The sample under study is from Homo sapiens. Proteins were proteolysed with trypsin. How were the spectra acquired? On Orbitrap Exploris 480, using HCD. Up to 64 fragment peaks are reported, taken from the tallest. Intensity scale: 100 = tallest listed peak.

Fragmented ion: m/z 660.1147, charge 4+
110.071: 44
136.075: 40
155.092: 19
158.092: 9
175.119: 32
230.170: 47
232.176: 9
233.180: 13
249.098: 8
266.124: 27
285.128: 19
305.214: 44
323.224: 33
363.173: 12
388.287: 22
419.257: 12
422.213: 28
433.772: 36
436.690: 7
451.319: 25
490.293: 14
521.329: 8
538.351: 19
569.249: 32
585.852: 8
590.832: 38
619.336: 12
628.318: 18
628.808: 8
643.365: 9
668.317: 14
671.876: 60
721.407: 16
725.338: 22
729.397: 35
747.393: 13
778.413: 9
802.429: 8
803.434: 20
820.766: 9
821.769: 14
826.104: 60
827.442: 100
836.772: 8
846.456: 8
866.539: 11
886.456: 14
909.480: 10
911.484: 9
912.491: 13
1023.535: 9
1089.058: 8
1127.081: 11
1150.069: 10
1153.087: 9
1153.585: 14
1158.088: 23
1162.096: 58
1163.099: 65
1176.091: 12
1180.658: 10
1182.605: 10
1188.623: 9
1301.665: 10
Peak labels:
175.119 y1 +R
866.539 y5
433.772 y5^2
1180.658 y8 +QAD
590.832 y8^2
419.257 b1 +[+304.2071]-N
490.293 b2 +A
619.336 b3 +E
747.393 b4 +Q
671.876 b6^2 +YK[+304.2071]
729.397 b7^2 +D
886.456 b10^2 +QAD
158.092 y1-NH3
136.075 immonium Y
305.214 tag ion
Interpretation: [+304.2071]-NAEQYK[+304.2071]DQADK[+304.2071]ASTR
Confidence: 99%
Modified residues: a TMTpro tag on the N-terminus, a TMTpro tag on K6 and a TMTpro tag on K11
Theoretical neutral mass: 2636.4340 Da
Intensity explained: 28%
Cleavages seen: 8 of 14
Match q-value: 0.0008
Protein's organism: Homo sapiens
Precursor neutral mass: 2636.430 Da
Order not shown by the fragments: Y5-K6, Q8-D10, K11-T14